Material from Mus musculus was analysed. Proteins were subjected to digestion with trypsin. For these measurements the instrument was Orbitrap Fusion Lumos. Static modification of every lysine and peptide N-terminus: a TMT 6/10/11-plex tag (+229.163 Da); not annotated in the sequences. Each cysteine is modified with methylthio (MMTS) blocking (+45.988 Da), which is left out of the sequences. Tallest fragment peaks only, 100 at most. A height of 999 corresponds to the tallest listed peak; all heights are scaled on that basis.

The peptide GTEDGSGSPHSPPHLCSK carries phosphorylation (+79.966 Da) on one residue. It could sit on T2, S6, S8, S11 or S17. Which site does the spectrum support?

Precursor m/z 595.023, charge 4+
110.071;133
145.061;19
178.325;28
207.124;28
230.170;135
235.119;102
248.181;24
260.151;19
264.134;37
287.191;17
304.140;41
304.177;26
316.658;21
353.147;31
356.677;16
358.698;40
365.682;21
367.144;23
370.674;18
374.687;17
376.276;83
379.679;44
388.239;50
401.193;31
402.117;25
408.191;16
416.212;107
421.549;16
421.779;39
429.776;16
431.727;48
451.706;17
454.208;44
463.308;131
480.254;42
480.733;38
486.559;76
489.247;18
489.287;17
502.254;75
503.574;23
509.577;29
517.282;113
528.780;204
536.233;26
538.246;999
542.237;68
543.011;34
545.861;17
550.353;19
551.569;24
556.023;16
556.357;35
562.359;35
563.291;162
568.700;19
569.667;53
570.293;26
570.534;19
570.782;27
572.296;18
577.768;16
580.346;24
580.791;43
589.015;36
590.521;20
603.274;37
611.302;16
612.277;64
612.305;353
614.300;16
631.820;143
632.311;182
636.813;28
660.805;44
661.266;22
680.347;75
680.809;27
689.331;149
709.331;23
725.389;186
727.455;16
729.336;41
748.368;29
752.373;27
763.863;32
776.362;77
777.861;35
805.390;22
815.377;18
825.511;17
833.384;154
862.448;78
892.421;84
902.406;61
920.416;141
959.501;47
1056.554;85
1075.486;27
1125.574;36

The peptide is GTEDGSGSPHS(+79.97)PPHLCSK, with the modification on S11. On the basis of y9+++ at 454.208, y10+++ at 486.559 and b8 at 920.416, the site that fits is S11, not S8. When tested against b6 at 776.362, b7 at 833.384 and b8 at 920.416, the placement at S11 holds and the placement at S6 does not. Looking at y7++ at 528.780, y3 at 612.305 and y4 at 725.389, the match is with S11, not with S17.

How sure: 99%
Fragment matches: 376.276 = y1 | 463.308 = y2 | 612.305 = y3 | 725.389 = y4 | 862.448 = y5 | 431.727 = y5++ | 959.501 = y6 | 480.254 = y6++ | 1056.554 = y7 | 528.780 = y7++ | 612.277 = y8++ | 680.809 = y9++ | 454.208 = y9+++ | 729.336 = y10++ | 486.559 = y10+++ | 287.191 = b1 | 388.239 = b2 | 517.282 = b3 | 632.311 = b4 | 689.331 = b5 | 776.362 = b6 | 833.384 = b7 | 920.416 = b8 | 577.768 = b10++ | 661.266 = b11++ | 551.569 = b14+++ | 1125.574 = y8-H3PO4 | 563.291 = y8-H3PO4++ | 603.274 = y8-H2O++ | 631.820 = y9-H3PO4++ | 680.347 = y10-H3PO4++ | 752.373 = y12-H3PO4++ | 614.300 = b4-H2O | 815.377 = b7-H2O | 902.406 = b8-H2O | 660.805 = b12-H3PO4++ | 709.331 = b13-H3PO4++ | 777.861 = b14-H3PO4++ | 489.287 = a3 | 748.368 = a6 | 805.390 = a7 | 892.421 = a8 | 570.534 = p-H3PO4++++ | 590.521 = p-H2O++++ | 145.061 = internal GS | 207.124 = internal PH-CO | 235.119 = internal PH | 402.117 = internal PHS(+79.97) | 110.071 = immonium H | 230.170 = intact tag | 570.782 = p-H3PO4++++ iso1